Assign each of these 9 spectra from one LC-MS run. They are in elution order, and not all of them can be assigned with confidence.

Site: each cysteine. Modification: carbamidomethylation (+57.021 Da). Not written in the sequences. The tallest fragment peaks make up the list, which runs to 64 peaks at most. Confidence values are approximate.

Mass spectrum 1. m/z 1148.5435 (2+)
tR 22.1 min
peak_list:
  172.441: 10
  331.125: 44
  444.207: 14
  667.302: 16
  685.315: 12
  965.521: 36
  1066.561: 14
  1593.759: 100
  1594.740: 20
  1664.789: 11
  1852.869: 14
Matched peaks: y9 at 965.521, y10 at 1066.561, y15 at 1593.759, y16 at 1664.789, y18 at 1852.869, b3 at 331.125, b4 at 444.207, b7-18 at 685.315
Best candidate: SENLSTAPADDETPSAHAIQNK
Probability correct: 90%
Runners-up: none
Calculated monoisotopic mass: 2295.0615 Da
Bond coverage: 6 of 21

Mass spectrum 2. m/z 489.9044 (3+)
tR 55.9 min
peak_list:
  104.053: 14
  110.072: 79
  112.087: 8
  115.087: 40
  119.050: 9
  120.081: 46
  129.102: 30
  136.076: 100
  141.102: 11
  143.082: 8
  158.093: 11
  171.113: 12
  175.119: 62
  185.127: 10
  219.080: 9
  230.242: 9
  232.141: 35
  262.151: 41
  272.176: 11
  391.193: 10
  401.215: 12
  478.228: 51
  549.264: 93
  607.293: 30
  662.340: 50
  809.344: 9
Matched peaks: y1 at 175.119, y2 at 262.151, y3 at 391.193, y4 at 478.228, y5 at 549.264, y1-17 at 158.093, internal AV at 171.113, internal IA at 185.127, internal MS at 219.080, M immonium at 104.053, R-17 immonium at 112.087, F immonium at 120.081
Best candidate: FGPMSDAVIASESR at M+1
Probability correct: 90%
Runners-up: none
Calculated monoisotopic mass: 1465.6871 Da
Bond coverage: 5 of 13

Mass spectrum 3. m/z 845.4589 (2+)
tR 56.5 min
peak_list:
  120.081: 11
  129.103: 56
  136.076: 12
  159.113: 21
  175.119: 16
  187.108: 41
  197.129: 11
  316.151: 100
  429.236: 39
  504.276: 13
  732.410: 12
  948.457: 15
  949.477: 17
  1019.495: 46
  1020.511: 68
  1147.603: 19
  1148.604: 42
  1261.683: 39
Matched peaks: y1 at 175.119, y4 at 504.276, y8 at 948.457, y9 at 1019.495, y10 at 1147.603, b2 at 187.108, b3 at 316.151, b4 at 429.236, a2 at 159.113, y10 M+1 at 1148.604
Best candidate: SVEILKATDIDESIR at M+1
Probability correct: 99%
Runners-up: none
Calculated monoisotopic mass: 1687.8992 Da
Bond coverage: 8 of 14

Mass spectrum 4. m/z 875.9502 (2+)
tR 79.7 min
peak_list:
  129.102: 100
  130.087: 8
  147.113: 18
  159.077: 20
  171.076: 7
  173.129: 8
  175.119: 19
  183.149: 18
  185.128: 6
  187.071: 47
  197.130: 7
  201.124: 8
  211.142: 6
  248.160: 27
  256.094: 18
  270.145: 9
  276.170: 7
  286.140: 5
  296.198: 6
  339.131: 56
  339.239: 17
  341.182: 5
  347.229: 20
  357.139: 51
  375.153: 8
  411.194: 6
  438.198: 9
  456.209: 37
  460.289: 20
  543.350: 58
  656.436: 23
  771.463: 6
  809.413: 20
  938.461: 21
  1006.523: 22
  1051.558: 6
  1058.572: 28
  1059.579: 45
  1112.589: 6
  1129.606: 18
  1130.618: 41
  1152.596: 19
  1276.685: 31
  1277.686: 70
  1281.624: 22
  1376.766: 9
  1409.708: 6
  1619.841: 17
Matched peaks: y1 at 147.113, y2 at 248.160, y3 at 347.229, y5 at 543.350, y6 at 656.436, y7 at 771.463, y10 at 1058.572, y11 at 1129.606, y12 at 1276.685, b2 at 187.071, b4 at 375.153, y1-18 at 129.102, y1-17 at 130.087, y11-17 at 1112.589, y16-17^2 at 809.413, b3-18 at 256.094, b4-18 at 357.139, b5-18 at 456.209, a2 at 159.077, internal TV-28 at 173.129, internal LP-28 at 183.149, internal PV at 197.130, internal TV at 201.124, internal LP at 211.142, internal PVV at 296.198, y10 M+1 at 1059.579, y11 M+1 at 1130.618, y12 M+1 at 1277.686
Best candidate: DASTVFAGTEDLPVVTK at M+1
Probability correct: 99%
Runners-up: none
Calculated monoisotopic mass: 1748.8832 Da
Bond coverage: 11 of 16

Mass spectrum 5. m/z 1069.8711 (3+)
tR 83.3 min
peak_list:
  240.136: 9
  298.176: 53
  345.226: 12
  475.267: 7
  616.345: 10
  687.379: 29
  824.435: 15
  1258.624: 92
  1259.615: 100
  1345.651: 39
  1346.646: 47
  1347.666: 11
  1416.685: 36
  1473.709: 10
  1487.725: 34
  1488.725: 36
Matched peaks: y3 at 345.226, y6 at 616.345, y7 at 687.379, y8 at 824.435, y12 at 1258.624, y13 at 1345.651, y14 at 1416.685, y15 at 1487.725, b3 at 298.176, internal PAA at 240.136, y13 M+1 at 1346.646, y15 M+1 at 1488.725
Best candidate: PVTPAALAHAEDLADFVAASPSSYHAAAEVAR at M+2
Probability correct: 90%
Runners-up: none
Calculated monoisotopic mass: 3204.5840 Da
Bond coverage: 9 of 31

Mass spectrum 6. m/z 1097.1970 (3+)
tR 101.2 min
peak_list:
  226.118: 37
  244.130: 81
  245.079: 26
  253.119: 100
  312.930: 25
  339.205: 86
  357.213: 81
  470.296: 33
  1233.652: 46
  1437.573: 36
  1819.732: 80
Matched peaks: y2 at 253.119, b2 at 244.130, b3 at 357.213, b4 at 470.296, b2-18 at 226.118, b3-18 at 339.205, internal ED at 245.079
Best candidate: DKLISLGLSLKDSVPGFDGAHFYGGSEDESF at M+2
Probability correct: 60%
Runners-up: none

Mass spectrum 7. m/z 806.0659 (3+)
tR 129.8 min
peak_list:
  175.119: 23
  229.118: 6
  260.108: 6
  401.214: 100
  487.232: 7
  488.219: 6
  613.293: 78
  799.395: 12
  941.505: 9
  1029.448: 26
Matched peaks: y1 at 175.119, y3 at 401.214, y5 at 613.293, y7 at 799.395, y9 at 1029.448, b4 at 487.232, b8 at 941.505, internal LD at 229.118
Best candidate: WTQAILDLM(+15.99)QAVDDSVPDPER at M+1
Probability correct: 85%
Runners-up: none
Calculated monoisotopic mass: 2414.1424 Da
Bond coverage: 7 of 20

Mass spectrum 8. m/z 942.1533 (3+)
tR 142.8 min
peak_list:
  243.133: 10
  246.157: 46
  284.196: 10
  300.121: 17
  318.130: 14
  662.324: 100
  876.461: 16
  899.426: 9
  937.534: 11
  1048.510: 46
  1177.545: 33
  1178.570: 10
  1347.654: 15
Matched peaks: y2 at 246.157, y6 at 662.324, y8 at 876.461, y10 at 1048.510, y11 at 1177.545, y13 at 1347.654, internal LE at 243.133
Best candidate: ALM(+15.99)TSALSDLVSLSAGLEGDTLPFGDAR at M+1
Probability correct: 60%
Runners-up: none

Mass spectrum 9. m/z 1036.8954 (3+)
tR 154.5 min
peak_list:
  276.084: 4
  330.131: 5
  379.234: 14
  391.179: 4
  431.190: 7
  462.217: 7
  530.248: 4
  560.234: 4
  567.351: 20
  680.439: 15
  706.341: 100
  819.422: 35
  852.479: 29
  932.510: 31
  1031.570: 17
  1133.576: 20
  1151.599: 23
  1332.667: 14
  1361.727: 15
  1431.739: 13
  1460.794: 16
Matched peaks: y3 at 391.179, y4 at 462.217, y6 at 706.341, y7 at 819.422, y8 at 932.510, y9 at 1031.570, b6 at 567.351, b7 at 680.439, b9 at 852.479, b12 at 1151.599, b14 at 1361.727, b15 at 1460.794, b12-18 at 1133.576, internal PFAD at 431.190, internal PFADE at 560.234
Best candidate: IPTVGVIGDPDSPLVSLVDEAVLLPFADEK at M+3
Probability correct: 90%
Runners-up: none
Calculated monoisotopic mass: 3104.6533 Da
Bond coverage: 12 of 29

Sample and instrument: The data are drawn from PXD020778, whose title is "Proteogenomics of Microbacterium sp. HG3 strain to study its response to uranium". This sample is of Microbacterium sp. origin. Recorded for this sample: strain: HG3. Cleaved with trypsin. What were the spectra measured on? Q Exactive HF.